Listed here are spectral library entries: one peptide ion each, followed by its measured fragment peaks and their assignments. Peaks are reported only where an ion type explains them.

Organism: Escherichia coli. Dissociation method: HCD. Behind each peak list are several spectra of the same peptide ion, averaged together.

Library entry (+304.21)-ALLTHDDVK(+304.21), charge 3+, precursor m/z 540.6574
110.073	100	imm(H)
239.116	6	int. TH
253.096	8	int. HD
305.211	10	cleaved tag
348.255	3	a1
354.144	3	int. THD
368.124	6	int. HDD
376.250	36	b1
420.768	3	b5^2+
451.319	27	y1
459.256	8	y5^2+
461.344	5	a2
469.169	3	int. THDD
478.282	6	b6^2+
489.335	30	b2
535.796	13	b7^2+
550.389	11	y2
574.422	3	a3
602.421	16	b3
665.417	8	y3
685.459	11	b4-H2O
703.470	9	b4
780.445	12	y4
917.502	3	y5
How sure: 99%

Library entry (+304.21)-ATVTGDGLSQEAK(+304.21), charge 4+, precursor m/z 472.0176
101.072	31	imm(Q)
102.056	52	imm(E)
305.212	37	cleaved tag
376.250	100	b1
451.318	99	y1
459.286	43	b2-H2O
477.298	48	b2
522.356	52	y2
558.355	11	b3-H2O
576.365	18	b3
651.397	16	y3
906.482	11	b7
How sure: 99%

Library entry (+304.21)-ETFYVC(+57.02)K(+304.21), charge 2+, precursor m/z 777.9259
136.076	23	imm(Y)
305.211	65	cleaved tag
434.253	100	b1
451.317	65	y1
517.291	12	b2-H2O
535.308	22	b2
611.349	25	y2
654.374	11	a3
682.370	33	b3
710.414	14	y3
817.435	11	a4
845.435	36	b4
944.503	20	b5
1121.598	13	y6
How sure: 99%

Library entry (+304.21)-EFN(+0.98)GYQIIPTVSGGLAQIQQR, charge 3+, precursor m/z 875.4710
101.072	33	imm(Q)
136.077	100	imm(Y)
171.114	28	int. GL
175.121	34	y1
181.099	48	int. PT-H2O
199.110	31	int. PT
228.136	10	int. GGL
292.131	11	int. YQ
305.212	22	cleaved tag
431.241	13	y3
434.256	45	b1
544.326	12	y4
581.325	24	b2
672.387	15	y5
696.354	42	b3
743.425	23	y6
753.375	49	b4
899.403	18	b5-NH3
913.533	13	y8
916.439	30	b5
970.552	25	y9
1016.500	11	a6
1044.500	87	b6
1057.586	47	y10
1156.649	14	y11
1157.589	52	b7
1270.673	23	b8
1337.742	10	y13-NH3
1354.758	88	y13
How sure: 99%